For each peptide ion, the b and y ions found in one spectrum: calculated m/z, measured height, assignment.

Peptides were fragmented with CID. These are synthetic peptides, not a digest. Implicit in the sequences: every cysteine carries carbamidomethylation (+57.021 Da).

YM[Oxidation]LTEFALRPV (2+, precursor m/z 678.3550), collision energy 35
(215.139; 39) <y2>
(278.184; 1) <y5^2+>
(311.106; 8) <b2>
(371.240; 21) <y3>
(416.240; 2) <y7^2+>
(424.190; 10) <b3>
(484.324; 11) <y4>
(523.306; 3) <y9^2+>
(525.238; 4) <b4>
(555.361; 40) <y5>
(571.289; 38) <b9^2+>
(619.816; 87) <b10^2+>
(654.280; 4) <b5>
(702.430; 9) <y6>
(801.349; 36) <b6>
(831.472; 9) <y7>
(872.386; 4) <b7>
(932.520; 16) <y8>
(985.470; 10) <b8>
(1045.604; 30) <y9>
(1141.571; 100) <b9>
(1192.639; 1) <y10>
(1238.624; 1) <b10>

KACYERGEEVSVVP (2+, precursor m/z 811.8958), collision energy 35
(360.170; 1) <b3>
(401.239; 1) <y4>
(433.203; 1) <b7^2+>
(486.261; 1) <y9^2+>
(497.724; 1) <b8^2+>
(500.308; 1) <y5>
(523.233; 1) <b4>
(562.245; 1) <b9^2+>
(611.780; 2) <b10^2+>
(629.350; 1) <y6>
(632.314; 1) <y11^2+>
(652.276; 1) <b5>
(655.296; 5) <b11^2+>
(704.830; 50) <b12^2+>
(712.330; 1) <y12^2+>
(754.364; 100) <b13^2+>
(758.393; 2) <y7>
(808.377; 1) <b6>
(815.415; 1) <y8>
(865.398; 1) <b7>
(971.516; 1) <y9>
(994.441; 1) <b8>
(1100.558; 1) <y10>
(1123.484; 1) <b9>
(1222.552; 2) <b10>
(1263.622; 1) <y11>
(1309.584; 1) <b11>
(1408.653; 2) <b12>
(1423.652; 1) <y12>
(1494.689; 1) <y13>
(1507.721; 1) <b13>

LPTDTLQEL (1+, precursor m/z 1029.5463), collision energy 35
(312.192; 4) <b3>
(389.203; 2) <y3>
(427.219; 11) <b4>
(502.287; 1) <y4>
(528.266; 25) <b5>
(603.335; 6) <y5>
(641.350; 35) <b6>
(718.362; 1) <y6>
(769.409; 59) <b7>
(819.409; 4) <y7>
(898.452; 100) <b8>
(916.462; 27) <y8>

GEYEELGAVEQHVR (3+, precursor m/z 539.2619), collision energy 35
(175.119; 1) <y1>
(206.127; 1) <y3^2+>
(274.187; 1) <y2>
(334.677; 1) <y5^2+>
(419.730; 5) <y7^2+>
(479.177; 9) <b4>
(504.783; 18) <y9^2+>
(539.305; 1) <y4>
(569.304; 31) <y10^2+>
(608.220; 6) <b5>
(633.826; 63) <y11^2+>
(668.347; 5) <y5>
(715.357; 100) <y12^2+>
(721.304; 13) <b6>
(721.333; 13) <b13^2+>
(767.416; 2) <y6>
(778.325; 2) <b7>
(838.453; 1) <y7>
(849.362; 1) <b8>
(895.474; 1) <y8>
(948.431; 1) <b9>
(1008.559; 1) <y9>
(1077.474; 1) <b10>
(1137.601; 1) <y10>
(1205.532; 1) <b11>

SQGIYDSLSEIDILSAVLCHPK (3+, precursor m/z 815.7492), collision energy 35
(244.166; 1) <y2>
(273.119; 4) <b3>
(381.224; 1) <y3>
(386.203; 4) <b4>
(412.726; 1) <y7^2+>
(512.784; 1) <y9^2+>
(541.255; 1) <y4>
(549.267; 2) <b5>
(569.326; 1) <y10^2+>
(654.339; 2) <y5>
(664.294; 1) <b6>
(683.382; 1) <y12^2+>
(747.903; 1) <y13^2+>
(751.326; 1) <b7>
(753.408; 2) <y6>
(791.419; 7) <y14^2+>
(824.445; 1) <y7>
(847.961; 2) <y15^2+>
(864.410; 1) <b8>
(891.477; 11) <y16^2+>
(911.477; 2) <y8>
(948.990; 22) <y17^2+>
(951.442; 1) <b9>
(1024.561; 1) <y9>
(1030.522; 100) <y18^2+>
(1080.484; 1) <b10>
(1087.064; 8) <y19^2+>
(1101.541; 1) <b20^2+>
(1115.575; 87) <y20^2+>
(1137.645; 1) <y10>
(1150.067; 1) <b21^2+>
(1179.604; 1) <y21^2+>
(1193.568; 1) <b11>
(1252.672; 1) <y11>
(1308.595; 1) <b12>
(1421.679; 1) <b13>
(1694.915; 1) <y15>
(1791.901; 1) <b17>

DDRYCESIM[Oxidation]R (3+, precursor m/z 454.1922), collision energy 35
(175.119; 7) <y1>
(194.085; 1) <b3^2+>
(218.123; 5) <y3^2+>
(231.061; 8) <b2>
(261.639; 21) <y4^2+>
(275.616; 2) <b4^2+>
(322.154; 55) <y2>
(326.160; 3) <y5^2+>
(355.632; 54) <b5^2+>
(387.162; 10) <b3>
(406.175; 37) <y6^2+>
(420.153; 77) <b6^2+>
(435.238; 54) <y3>
(463.669; 16) <b7^2+>
(487.707; 7) <y7^2+>
(520.211; 16) <b8^2+>
(522.270; 100) <y4>
(550.226; 23) <b4>
(565.758; 22) <y8^2+>
(593.729; 8) <b9^2+>
(623.271; 3) <y9^2+>
(651.313; 42) <y5>
(710.256; 14) <b5>
(811.344; 3) <y6>
(839.299; 12) <b6>
(926.331; 7) <b7>
(1039.415; 1) <b8>

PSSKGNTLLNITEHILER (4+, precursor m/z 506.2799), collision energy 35
(175.119; 4) <y1>
(185.092; 3) <b2>
(209.126; 1) <y3^2+>
(223.134; 1) <y5^3+>
(229.124; 1) <b5^2+>
(265.668; 1) <y4^2+>
(266.149; 1) <y6^3+>
(272.124; 1) <b3>
(286.145; 2) <b6^2+>
(304.162; 3) <y2>
(334.198; 17) <y5^2+>
(336.669; 1) <b7^2+>
(337.526; 1) <y8^3+>
(375.540; 6) <y9^3+>
(393.211; 13) <b8^2+>
(398.719; 5) <y6^2+>
(400.219; 3) <b4>
(413.235; 5) <y10^3+>
(417.246; 19) <y3>
(449.243; 31) <y7^2+>
(449.753; 31) <b9^2+>
(450.930; 4) <y11^3+>
(457.241; 2) <b5>
(484.612; 4) <y12^3+>
(498.263; 17) <b14^3+>
(522.626; 1) <y13^3+>
(530.330; 19) <y4>
(535.958; 6) <b15^3+>
(562.807; 35) <y9^2+>
(563.317; 30) <b11^2+>
(571.283; 5) <b6>
(573.653; 2) <b16^3+>
(584.332; 2) <y15^3+>
(613.343; 24) <y16^3+>
(613.841; 24) <b12^2+>
(616.667; 1) <b17^3+>
(619.349; 100) <y10^2+>
(642.353; 74) <y17^3+>
(667.389; 13) <y5>
(672.331; 4) <b7>
(675.891; 10) <y11^2+>
(678.362; 3) <b13^2+>
(726.414; 4) <y12^2+>
(746.891; 7) <b14^2+>
(783.436; 2) <y13^2+>
(785.415; 7) <b8>
(796.431; 7) <y6>
(803.433; 3) <b15^2+>
(811.947; 5) <y14^2+>
(875.994; 1) <y15^2+>
(897.479; 27) <y7>
(898.499; 14) <b9>
(919.510; 1) <y16^2+>
(1010.563; 2) <y8>
(1012.542; 1) <b10>
(1124.606; 1) <y9>
(1125.626; 1) <b11>

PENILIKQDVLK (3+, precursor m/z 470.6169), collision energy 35
(147.113; 11) <y1>
(180.136; 1) <y3^2+>
(227.103; 13) <b2>
(260.197; 8) <y2>
(301.679; 2) <y5^2+>
(341.146; 19) <b3>
(359.265; 33) <y3>
(365.727; 18) <y6^2+>
(404.750; 1) <b7^2+>
(422.269; 10) <y7^2+>
(454.230; 33) <b4>
(474.292; 2) <y4>
(478.811; 7) <y8^2+>
(526.293; 40) <b9^2+>
(535.353; 4) <y9^2+>
(567.314; 41) <b5>
(575.827; 6) <b10^2+>
(592.374; 44) <y10^2+>
(602.351; 35) <y5>
(632.369; 3) <b11^2+>
(656.895; 100) <y11^2+>
(680.398; 29) <b6>
(730.446; 32) <y6>
(808.493; 3) <b7>
(843.530; 16) <y7>
(936.551; 1) <b8>
(956.614; 4) <y8>
(1051.578; 1) <b9>
(1069.698; 1) <y9>
(1150.647; 3) <b10>
(1183.741; 1) <y10>